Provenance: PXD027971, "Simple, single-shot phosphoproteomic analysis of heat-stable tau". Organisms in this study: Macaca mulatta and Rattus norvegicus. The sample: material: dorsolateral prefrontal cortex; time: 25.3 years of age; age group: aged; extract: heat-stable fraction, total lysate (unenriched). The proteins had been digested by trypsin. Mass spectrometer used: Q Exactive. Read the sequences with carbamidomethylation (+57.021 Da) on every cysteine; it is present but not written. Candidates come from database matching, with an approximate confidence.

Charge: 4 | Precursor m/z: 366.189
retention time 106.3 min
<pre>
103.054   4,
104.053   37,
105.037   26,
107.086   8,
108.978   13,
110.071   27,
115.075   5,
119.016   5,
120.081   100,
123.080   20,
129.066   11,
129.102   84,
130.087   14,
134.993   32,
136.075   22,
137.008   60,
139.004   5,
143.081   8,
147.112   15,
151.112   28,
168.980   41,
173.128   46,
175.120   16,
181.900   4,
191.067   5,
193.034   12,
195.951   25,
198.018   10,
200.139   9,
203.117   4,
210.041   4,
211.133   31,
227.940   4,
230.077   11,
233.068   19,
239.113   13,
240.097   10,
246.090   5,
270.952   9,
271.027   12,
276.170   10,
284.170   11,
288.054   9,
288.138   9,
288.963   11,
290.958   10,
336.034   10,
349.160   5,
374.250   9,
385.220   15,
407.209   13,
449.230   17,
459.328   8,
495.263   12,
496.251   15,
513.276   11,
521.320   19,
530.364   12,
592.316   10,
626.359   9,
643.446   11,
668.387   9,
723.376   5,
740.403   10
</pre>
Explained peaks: 147.112 = y1 +K | 284.170 = y2 +H | 385.220 = y3 +T | 513.276 = y4 +Q | 626.359 = y5 +I | 740.403 = y6 +N | 276.170 = b2 +FK | 407.209 = b3 +M | 129.102 = y1-H2O | 130.087 = y1-NH3 | 495.263 = y4-H2O | 496.251 = y4-NH3 | 723.376 = y6-NH3 | 104.053 = imm(M) | 110.071 = imm(H) | 120.081 = imm(F)
Rank 1: FKMPSMNIQTHK - 0.99
Modifications: none
Chemical formula: C64H104N18O17S2
Theoretical neutral mass: 1460.7268 Da
Intensity explained: 36%
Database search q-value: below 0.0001
Measured neutral mass: 1460.727 Da
Residues the ladder does not order: F1-K2, P4-M6